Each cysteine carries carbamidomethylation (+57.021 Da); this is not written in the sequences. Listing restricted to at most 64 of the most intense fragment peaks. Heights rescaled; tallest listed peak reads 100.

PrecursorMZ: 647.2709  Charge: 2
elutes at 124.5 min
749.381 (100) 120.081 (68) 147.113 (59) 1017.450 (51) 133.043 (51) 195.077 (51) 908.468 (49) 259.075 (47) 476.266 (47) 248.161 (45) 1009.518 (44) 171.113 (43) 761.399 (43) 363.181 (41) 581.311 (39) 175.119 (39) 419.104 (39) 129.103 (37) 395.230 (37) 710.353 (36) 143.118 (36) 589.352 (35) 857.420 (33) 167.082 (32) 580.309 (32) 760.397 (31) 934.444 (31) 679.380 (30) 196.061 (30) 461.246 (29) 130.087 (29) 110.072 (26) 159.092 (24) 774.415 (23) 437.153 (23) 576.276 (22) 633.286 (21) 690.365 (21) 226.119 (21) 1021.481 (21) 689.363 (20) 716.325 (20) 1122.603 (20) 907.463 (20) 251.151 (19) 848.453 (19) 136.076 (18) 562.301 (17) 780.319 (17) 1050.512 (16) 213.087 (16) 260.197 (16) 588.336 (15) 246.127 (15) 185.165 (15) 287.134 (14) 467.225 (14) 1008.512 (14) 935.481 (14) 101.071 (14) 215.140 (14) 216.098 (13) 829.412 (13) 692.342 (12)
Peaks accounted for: Imm-F (120.081) | y1-H2O (129.103) | y1-NH3 (130.087) | Imm-C(cam) (133.043) | y1 (147.113) | Imm-W (159.092) | b2-CH4SO (213.087) | y2 (248.161) | b2-H2O (259.075) | y3 (395.230) | b3-H2O (419.104) | internal CFE (437.153) | y4 (581.311) | y5-H2O (692.342) | y5 (710.353) | y6 (857.420) | y7 (1017.450)
Possible peptides:
#1 EM(ox)CFEWFTK (strong, 90%)
PTMs: oxidation on M2; Bonds covered: 7 of 8; Neutral mass: 1292.527 Da; Order not shown by the fragments: E1-M2

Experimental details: The peptides come from proteins digested with trypsin. For these measurements the instrument was Q Exactive and fragmentation was done by HCD.